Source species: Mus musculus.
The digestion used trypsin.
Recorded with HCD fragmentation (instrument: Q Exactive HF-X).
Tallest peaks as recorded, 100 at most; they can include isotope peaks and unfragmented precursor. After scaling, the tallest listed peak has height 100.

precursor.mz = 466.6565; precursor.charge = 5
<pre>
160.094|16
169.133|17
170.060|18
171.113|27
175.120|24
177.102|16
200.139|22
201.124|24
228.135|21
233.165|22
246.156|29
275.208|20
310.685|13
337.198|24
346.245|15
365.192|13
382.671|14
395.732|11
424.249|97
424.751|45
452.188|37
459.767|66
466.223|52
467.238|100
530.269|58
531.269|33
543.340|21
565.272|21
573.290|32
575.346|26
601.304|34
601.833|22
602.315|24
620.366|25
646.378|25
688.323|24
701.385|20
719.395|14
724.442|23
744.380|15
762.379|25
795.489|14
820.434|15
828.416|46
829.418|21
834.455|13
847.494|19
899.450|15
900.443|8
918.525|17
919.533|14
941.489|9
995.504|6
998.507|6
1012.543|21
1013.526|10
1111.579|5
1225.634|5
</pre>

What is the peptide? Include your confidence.
  LNKQQTDIAVNWAGGLHHAKK | 0.99

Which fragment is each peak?
275.208 y(2), 346.245 y(3), 620.366 y(5), 310.685 y(5)^2, 395.732 y(7)^2, 847.494 y(8), 424.249 y(8)^2, 918.525 y(9), 459.767 y(9)^2, 701.385 y(19)^3, 228.135 b(2), 828.416 b(7), 1012.543 b(9), 995.504 b(9)-17, 200.139 a(2), 171.113 int(AV), 337.198 int(HAK), 365.192 int(GGLH), 424.751 y(8)^2+i, 829.418 b(7)+i, 919.533 y(9)+i
Probably co-isolated: HEQGLSTALSVEK/3 at m/z 466.91, with 452.188 b(4), 565.272 b(5), 646.378 y(6), 834.455 y(8)